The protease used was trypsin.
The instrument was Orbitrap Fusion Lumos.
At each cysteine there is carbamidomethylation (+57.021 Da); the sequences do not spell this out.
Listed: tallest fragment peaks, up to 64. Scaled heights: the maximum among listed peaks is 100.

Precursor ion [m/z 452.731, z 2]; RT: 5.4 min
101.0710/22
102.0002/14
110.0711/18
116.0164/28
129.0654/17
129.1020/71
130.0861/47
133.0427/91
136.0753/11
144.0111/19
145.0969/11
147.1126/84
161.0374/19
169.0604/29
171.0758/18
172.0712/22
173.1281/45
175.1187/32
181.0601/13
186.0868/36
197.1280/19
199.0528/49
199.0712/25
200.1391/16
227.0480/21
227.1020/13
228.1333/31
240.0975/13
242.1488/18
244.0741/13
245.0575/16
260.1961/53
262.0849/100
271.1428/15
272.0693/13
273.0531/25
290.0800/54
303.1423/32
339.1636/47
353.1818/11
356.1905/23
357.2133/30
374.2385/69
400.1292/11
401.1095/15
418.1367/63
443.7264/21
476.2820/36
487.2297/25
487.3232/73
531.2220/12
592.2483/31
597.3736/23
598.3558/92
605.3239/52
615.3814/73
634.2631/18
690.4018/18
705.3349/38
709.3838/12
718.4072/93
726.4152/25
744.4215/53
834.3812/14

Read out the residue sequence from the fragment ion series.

Charge 2+ and m/z 452.731 put the neutral mass of the precursor at 903.447 Da.

y ions in order from the C-terminus, measured from water plus a proton (19.018):
y1 147.1126: +128.0948 = K
y2 260.1961: +113.0835 = L/I
y3 374.2385: +114.0424 = N
y4 487.3232: +113.0847 = L/I
y5 615.3814: +128.0582 = Q
y6 744.4215: +129.0401 = E
What is left from the last y ion to MH+: 160.03 = C(+57.02)

b series, read from the N-terminus, beginning at a proton (1.007):
b2 290.0800: +289.0727 = a gap that fits C(+57.02) + E (order open)
b3 418.1367: +128.0567 = Q
b4 531.2220: +113.0853 = L/I
Step from the last b ion to MH+ less water: 355.22 = an open gap

It matches CEQLNLK, which is 903.448 Da by calculation. The mass differences alone cannot distinguish L from I.

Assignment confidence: high
Assignments:
mz,ion
101.0710,imm. Q
129.1020,y1-H2O
130.0861,y1-NH3
133.0427,a1
147.1126,y1
200.1391,internal-LN-CO
228.1333,internal-LN
242.1488,internal-QL
260.1961,y2
262.0849,a2
272.0693,b2-H2O
290.0800,b2
356.1905,internal-QLN
357.2133,y3-NH3
374.2385,y3
400.1292,b3-H2O
401.1095,b3-NH3
418.1367,b3
443.7264,prec-H2O++
487.3232,y4
531.2220,b4
598.3558,y5-NH3
615.3814,y5
726.4152,y6-H2O
744.4215,y6